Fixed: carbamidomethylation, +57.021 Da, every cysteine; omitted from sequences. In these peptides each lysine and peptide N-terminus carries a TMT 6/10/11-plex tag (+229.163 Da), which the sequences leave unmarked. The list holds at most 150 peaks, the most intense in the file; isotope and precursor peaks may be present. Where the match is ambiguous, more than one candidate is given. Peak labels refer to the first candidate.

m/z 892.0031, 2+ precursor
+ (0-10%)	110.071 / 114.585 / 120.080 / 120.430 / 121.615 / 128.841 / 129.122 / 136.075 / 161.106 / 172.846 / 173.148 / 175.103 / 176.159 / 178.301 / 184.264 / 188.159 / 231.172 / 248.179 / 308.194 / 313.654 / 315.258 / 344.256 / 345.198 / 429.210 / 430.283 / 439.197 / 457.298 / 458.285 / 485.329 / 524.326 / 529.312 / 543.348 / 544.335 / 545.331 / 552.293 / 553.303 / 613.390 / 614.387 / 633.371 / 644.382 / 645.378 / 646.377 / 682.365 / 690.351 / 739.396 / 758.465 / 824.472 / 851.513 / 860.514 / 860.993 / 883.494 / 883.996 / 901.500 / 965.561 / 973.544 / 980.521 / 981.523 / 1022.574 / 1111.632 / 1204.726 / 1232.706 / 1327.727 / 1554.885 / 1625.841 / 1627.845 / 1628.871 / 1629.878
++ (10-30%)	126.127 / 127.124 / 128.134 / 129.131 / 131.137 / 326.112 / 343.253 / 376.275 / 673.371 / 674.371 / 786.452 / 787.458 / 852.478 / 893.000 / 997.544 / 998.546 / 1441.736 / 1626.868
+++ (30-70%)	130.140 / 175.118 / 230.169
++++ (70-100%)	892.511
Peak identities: immonium F 120.080, reporter ion 126.127, reporter ion 127.124, reporter ion 128.134, reporter ion 129.131, reporter ion 130.140, reporter ion 131.137, y1 175.118, cleaved tag 230.169, cleaved tag 13C 231.172, internal IPP 308.194, a1 315.258, b1 343.253, b1 13C 344.256, y4-NH3 429.210, b2 457.298, b3 544.335, a4 645.378, a4 13C 646.377, b4 673.371, b4 13C 674.371, y6 690.351, b5 786.452, b5 13C 787.458, b6 883.494, y9-NH3 980.521, y9 997.544
Potential peptides:
#1 INSEIPPLPFPSSR, probability 0.99
PTMs: only the fixed ones
Calculated mass: 1781.9879 Da
Precursor error: +2.1 ppm

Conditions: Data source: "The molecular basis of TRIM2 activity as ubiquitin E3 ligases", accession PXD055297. Species in the dataset: Homo sapiens and Mus musculus. Sample conditions: method: TMT isobaric labelling, high pH reversed-phase fractionation, nanoLC-MS/MS DDA; fraction: fraction 3. Peptides were generated by digestion with trypsin. How were the ions fragmented? By HCD.